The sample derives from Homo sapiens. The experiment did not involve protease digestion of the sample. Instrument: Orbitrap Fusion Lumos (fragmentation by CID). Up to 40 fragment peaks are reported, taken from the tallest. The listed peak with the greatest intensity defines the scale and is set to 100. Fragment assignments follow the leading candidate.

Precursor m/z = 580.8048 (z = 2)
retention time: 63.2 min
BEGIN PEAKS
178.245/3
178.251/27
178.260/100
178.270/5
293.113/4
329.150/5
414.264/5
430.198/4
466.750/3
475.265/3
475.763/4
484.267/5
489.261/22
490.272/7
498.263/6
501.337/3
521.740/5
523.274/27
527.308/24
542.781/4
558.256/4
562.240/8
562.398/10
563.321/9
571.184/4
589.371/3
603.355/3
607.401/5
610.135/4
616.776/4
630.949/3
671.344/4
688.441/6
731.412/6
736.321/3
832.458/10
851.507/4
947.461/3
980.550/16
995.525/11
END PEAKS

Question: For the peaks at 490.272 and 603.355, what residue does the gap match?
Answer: The spacing of 113.083 matches leucine or isoleucine (L/I), whose residue mass is 113.084.

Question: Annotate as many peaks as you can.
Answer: 329.150 [y2] | 430.198 [y3] | 489.261 [b8-H2O 2+] | 490.272 [b4] | 498.263 [b8 2+] | 558.256 [y4] | 603.355 [b5] | 671.344 [y5] | 731.412 [b6] | 832.458 [b7] | 995.525 [b8]

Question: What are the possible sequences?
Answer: KM[Oxidation]TILQTYF
Posterior probability: 99%

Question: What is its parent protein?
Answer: V-type proton ATPase subunit G 1 (ATP6V1G1, O75348), residues 80 to 88.

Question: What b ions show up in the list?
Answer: b4, b5, b6, b7 and b8.

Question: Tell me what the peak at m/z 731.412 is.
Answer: For m/z 731.412, the assignment is b6: the first 6 residues (KMTILQ), charge 1+.

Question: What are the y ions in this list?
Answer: y2, y3, y4 and y5.